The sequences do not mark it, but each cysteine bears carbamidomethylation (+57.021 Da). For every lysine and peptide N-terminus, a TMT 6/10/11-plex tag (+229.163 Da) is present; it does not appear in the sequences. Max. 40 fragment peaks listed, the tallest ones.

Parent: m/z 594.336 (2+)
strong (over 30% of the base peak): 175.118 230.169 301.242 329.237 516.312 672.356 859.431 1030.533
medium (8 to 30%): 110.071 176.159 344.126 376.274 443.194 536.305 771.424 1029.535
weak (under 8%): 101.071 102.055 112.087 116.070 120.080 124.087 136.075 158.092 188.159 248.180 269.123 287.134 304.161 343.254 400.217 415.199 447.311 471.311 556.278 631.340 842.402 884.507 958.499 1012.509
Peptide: VPMDVLER, 99%
Monoisotopic mass: 1186.6583 Da
Bond coverage: 6 of 7
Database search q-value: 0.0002
Protein: pyridoxal 5'-phosphate synthase (glutamine hydrolyzing) (NEMVEDRAFT_v1g194582, A7SXL5)
Protein positions: 226-233
Taxon: Nematostella vectensis
Observed mass: 1186.657 Da
Peak labels: 175.118 is y1, 304.161 is y2, 516.312 is y4, 631.340 is y5, 859.431 is y7, 329.237 is b1, 672.356 is b4, 771.424 is b5, 884.507 is b6, 158.092 is y1-NH3, 287.134 is y2-NH3, 400.217 is y3-NH3, 842.402 is y7-NH3, 301.242 is a1, 344.126 is int(PMD), 443.194 is int(PMDV), 556.278 is int(PMDVL), 102.055 is imm. E, 112.087 is imm. R-NH3, 230.169 is intact tag

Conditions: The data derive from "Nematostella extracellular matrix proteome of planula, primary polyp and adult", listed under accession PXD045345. The sample was prepared from Nematostella vectensis. For digestion, trypsin was used. The experiment used Q Exactive as its mass spectrometer.